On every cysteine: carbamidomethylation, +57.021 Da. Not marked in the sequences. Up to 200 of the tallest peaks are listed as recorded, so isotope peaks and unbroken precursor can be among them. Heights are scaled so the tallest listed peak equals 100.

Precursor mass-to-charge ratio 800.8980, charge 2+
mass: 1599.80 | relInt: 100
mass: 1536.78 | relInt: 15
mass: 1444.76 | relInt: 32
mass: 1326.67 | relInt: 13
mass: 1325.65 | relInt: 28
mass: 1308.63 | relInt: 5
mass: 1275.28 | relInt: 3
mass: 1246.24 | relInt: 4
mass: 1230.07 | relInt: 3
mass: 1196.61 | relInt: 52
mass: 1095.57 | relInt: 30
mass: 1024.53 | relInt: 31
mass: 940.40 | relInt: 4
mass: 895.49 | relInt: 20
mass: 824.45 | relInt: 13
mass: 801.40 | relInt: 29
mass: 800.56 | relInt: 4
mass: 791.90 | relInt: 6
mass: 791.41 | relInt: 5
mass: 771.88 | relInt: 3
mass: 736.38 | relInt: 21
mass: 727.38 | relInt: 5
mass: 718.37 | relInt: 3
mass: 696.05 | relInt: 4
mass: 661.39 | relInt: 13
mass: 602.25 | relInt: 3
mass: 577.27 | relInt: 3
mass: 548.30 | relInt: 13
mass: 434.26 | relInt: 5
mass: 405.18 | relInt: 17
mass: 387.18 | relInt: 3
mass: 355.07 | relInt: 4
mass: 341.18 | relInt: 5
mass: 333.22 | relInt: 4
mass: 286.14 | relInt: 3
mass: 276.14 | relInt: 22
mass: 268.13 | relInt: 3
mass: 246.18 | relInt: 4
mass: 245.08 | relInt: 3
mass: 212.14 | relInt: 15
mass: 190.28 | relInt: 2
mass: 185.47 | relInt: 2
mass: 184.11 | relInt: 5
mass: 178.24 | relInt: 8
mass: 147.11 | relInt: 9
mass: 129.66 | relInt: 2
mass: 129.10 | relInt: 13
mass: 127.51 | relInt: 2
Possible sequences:
#1 M(+15.99)KETAEAYLNTSVK (99%)
Formula: C68H113N17O25S
Calculated monoisotopic mass: 1599.7814 Da
Share of listed intensity explained: 54%
Bonds covered: 13 of 13
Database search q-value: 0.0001
Observed mass: 1599.781 Da
Residues the ladder does not order: none
Annotated peaks: y1 147.11, y2 246.18, y3 333.22, y4 434.26, y5 548.30, y6 661.39, y7 824.45, y8 895.49, y9 1024.53, y10 1095.57, y11 1196.61, y12 1325.65, y13++ 727.38, b2 276.14, b3 405.18, b5 577.27, b8 940.40, y1-H2O 129.10, y12-NH3 1308.63, y13-H2O++ 718.37, b2-CH4SO 212.14, b3-CH4SO 341.18, b3-H2O 387.18, precursor-H2O++ 791.90

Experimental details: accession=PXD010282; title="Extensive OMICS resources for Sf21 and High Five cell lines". The study covers Spodoptera frugiperda and Trichoplusia ni. Recorded for this sample: strain: High Five; material: cells; extract: tryptic peptides, high pH reversed-phase prefractionated; method: MaxQuant Andromeda peak list, HCD FTMS. Digestion: trypsin. Multiply charged fragments may be listed at their singly charged m/z, since the data were charge-deconvoluted.